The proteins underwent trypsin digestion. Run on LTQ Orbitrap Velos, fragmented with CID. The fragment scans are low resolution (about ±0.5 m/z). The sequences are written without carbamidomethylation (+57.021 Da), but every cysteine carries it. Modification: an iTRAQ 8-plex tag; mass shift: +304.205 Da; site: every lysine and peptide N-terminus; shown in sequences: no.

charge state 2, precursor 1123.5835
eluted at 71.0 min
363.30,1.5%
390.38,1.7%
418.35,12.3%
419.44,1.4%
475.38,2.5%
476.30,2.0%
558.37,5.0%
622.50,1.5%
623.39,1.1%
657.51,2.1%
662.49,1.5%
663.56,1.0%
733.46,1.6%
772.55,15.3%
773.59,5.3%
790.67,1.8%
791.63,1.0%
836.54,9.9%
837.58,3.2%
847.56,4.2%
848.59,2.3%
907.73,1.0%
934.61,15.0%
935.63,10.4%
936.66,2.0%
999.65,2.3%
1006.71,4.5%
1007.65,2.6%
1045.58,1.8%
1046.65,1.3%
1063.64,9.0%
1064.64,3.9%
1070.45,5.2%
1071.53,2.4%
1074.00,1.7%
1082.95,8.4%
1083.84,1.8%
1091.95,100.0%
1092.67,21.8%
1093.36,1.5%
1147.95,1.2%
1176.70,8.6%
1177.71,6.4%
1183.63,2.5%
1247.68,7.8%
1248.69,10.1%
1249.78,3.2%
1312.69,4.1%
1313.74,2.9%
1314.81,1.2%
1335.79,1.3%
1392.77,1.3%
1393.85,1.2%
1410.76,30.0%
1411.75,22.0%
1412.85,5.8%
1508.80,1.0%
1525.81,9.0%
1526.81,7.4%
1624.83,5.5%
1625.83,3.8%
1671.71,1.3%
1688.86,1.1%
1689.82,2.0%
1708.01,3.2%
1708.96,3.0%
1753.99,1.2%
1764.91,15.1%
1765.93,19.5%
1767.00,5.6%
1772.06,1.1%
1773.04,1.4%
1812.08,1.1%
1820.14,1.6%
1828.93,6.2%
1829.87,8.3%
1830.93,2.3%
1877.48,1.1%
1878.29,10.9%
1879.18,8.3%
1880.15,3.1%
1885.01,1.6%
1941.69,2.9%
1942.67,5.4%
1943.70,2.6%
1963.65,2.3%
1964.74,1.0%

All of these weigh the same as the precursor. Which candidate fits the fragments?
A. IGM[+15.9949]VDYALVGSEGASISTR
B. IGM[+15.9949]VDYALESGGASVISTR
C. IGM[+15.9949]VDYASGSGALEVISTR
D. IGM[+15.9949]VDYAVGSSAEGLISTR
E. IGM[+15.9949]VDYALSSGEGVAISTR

Final answer: B, IGM[+15.9949]VDYALESGGASVISTR.

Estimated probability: 99%
Assigned peaks: 1410.76 y14, 1411.75 y14 iso1, 772.55 y8-H2O, 934.61 y10, 418.35 b1, 935.63 y10 iso1, 836.54 b5, 1525.81 y15, 1063.64 y11, 1176.70 y12, 1829.87 y18 iso1, 1247.68 y13, 1526.81 y15 iso1, 1177.71 y12 iso1, 1828.93 y18, 1624.83 y16, 773.59 y8-H2O iso1, 558.37 y5-NH3, 847.56 y9, 1312.69 b9, 1064.64 y11 iso1, 1625.83 y16 iso1, 837.58 b5 iso1, 1313.74 b9 iso1, 475.38 b2, 1183.63 b8, 848.59 y9 iso1, 999.65 b6, 390.38 a1, 733.46 y7, 363.30 y3, 419.44 b1 iso1